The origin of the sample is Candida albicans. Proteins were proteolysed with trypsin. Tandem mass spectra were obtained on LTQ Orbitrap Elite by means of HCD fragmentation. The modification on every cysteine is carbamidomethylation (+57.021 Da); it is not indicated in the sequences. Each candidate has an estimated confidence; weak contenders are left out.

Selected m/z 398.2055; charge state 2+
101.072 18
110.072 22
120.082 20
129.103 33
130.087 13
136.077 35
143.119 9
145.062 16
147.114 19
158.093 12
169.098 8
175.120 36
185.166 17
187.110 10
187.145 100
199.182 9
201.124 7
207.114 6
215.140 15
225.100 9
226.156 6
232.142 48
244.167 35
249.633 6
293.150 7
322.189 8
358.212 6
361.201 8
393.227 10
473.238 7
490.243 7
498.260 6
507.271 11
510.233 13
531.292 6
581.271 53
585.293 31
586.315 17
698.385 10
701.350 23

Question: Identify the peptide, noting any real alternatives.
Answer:
* TLAYDGR, probable, 95%

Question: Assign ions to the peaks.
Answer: 136.08 -> imm. Y, 158.09 -> y1-NH3, 175.12 -> y1, 187.15 -> a2, 215.14 -> b2, 232.14 -> y2, 510.23 -> y4, 581.27 -> y5

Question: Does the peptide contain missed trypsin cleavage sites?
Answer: No site was missed.

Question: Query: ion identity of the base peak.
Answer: m/z 187.145 = a2; the first 2 residues (TL), charge 1+, minus CO.

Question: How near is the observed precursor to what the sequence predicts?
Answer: m/z calculated: 398.2034. Resulting error: +5.2 ppm.

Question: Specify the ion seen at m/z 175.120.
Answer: The peak at m/z 175.120 belongs to y1, i.e. the last residue (R), charge 1+.